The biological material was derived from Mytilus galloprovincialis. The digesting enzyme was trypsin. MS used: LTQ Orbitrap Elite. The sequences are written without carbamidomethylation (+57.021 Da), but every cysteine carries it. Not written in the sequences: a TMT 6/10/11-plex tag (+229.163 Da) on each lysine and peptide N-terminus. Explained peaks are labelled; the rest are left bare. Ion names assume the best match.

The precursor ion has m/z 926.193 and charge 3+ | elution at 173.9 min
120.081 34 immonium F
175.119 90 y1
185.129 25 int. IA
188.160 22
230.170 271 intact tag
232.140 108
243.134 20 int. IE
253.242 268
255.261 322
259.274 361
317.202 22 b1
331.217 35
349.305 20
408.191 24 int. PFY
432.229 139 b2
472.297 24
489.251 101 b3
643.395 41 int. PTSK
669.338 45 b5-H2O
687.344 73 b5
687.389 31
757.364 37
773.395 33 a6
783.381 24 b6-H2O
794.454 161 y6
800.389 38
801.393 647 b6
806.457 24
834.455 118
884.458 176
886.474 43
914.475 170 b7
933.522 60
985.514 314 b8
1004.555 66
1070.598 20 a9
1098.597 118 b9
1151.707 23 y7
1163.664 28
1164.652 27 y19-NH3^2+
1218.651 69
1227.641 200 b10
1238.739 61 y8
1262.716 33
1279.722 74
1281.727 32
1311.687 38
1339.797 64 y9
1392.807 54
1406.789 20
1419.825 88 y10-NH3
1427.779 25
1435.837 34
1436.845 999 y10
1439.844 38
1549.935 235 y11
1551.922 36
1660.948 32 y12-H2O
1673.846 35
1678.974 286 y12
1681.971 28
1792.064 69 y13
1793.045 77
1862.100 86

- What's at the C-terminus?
  Arginine, R.

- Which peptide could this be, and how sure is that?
  SDGPTNIAIELPTSKPFYLVR
Assignment confidence: 99%